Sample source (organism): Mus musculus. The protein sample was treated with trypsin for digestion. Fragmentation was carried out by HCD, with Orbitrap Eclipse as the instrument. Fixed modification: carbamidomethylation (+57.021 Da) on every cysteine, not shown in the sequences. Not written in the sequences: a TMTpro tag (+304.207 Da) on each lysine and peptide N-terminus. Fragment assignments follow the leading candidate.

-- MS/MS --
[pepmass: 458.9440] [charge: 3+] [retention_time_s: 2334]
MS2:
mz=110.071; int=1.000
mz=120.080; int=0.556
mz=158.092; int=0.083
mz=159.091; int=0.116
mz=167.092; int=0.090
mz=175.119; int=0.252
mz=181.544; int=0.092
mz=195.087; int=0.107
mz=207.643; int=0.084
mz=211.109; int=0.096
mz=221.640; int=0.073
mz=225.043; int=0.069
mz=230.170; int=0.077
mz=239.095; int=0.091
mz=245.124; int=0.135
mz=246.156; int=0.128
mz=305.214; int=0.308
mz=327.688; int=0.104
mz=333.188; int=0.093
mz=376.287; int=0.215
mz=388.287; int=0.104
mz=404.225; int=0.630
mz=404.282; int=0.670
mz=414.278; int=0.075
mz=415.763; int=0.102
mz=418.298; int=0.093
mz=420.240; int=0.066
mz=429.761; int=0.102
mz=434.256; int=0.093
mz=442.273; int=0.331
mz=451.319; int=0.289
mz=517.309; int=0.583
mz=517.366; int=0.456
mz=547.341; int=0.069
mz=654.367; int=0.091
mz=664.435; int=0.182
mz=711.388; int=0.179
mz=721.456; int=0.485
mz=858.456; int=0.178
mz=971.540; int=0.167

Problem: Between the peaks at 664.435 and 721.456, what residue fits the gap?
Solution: The distance between the peaks is 57.021, which fits the residue mass of glycine (G), 57.021.

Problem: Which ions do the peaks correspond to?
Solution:
175.119 → y1 +R
333.188 → y3 +AS
404.225 → y4 +A
517.309 → y5 +L
654.367 → y6 +H
327.688 → y6++
711.388 → y7 +G
858.456 → y8 +F
971.540 → y9 +I
404.282 → b1 +V
517.366 → b2 +I
664.435 → b3 +F
721.456 → b4 +G
429.761 → b5++ +H
158.092 → y1-NH3
245.124 → y2-NH3
376.287 → a1
167.092 → GH-CO internal
195.087 → GH internal
110.071 → H immonium
120.080 → F immonium
305.214 → cleaved tag

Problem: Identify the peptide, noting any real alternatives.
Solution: VIFGHLAASR
Assignment confidence: 0.99
Next best: nothing close

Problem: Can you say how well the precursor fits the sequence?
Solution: The m/z calculates to 458.9441, so the error is -0.2 ppm.

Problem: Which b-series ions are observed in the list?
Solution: b1, b2, b3, b4 and b5.

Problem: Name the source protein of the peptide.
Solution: Ubiquitin carboxyl-terminal hydrolase 9X (Usp9x, P70398), residues 1649 to 1658.